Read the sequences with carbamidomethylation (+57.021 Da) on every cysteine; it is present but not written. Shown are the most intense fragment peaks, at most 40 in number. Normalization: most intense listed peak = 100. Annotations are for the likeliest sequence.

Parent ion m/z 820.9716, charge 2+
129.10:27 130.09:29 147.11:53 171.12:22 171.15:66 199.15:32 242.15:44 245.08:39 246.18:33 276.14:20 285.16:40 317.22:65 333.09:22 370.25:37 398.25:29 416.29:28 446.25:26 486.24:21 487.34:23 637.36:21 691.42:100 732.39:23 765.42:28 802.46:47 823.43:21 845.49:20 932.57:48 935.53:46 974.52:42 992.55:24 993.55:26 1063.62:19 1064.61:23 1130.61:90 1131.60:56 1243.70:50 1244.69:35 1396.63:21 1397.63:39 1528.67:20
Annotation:
y6	732.39
y8 +EL	974.52
y10 +GV	1130.61
y11 +I	1243.70
b2 +IG	171.12
b3 +A	242.15
b5 +GV	398.25
a5	370.25
int(GAGV)	285.16
Proposed sequence: IGAGVIGVELGSVWQR (prob. 0.90)
Error: +14.7 ppm | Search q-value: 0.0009 | Source protein: Dihydrolipoyl dehydrogenase, mitochondrial (DLD, P09622) | Residues: 219-234 | Species: Homo sapiens | Measured neutral mass: 1639.929 Da | Termini: one end was not made by the enzyme | Residues the ladder does not order: I1-G2, G4-V5, G7-V8, E9-L10, G11-R16

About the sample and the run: The sample derives from Homo sapiens. Sample details: strain: HK-2; material: cells. The proteins had been digested by trypsin. Setup: Q Exactive, HCD.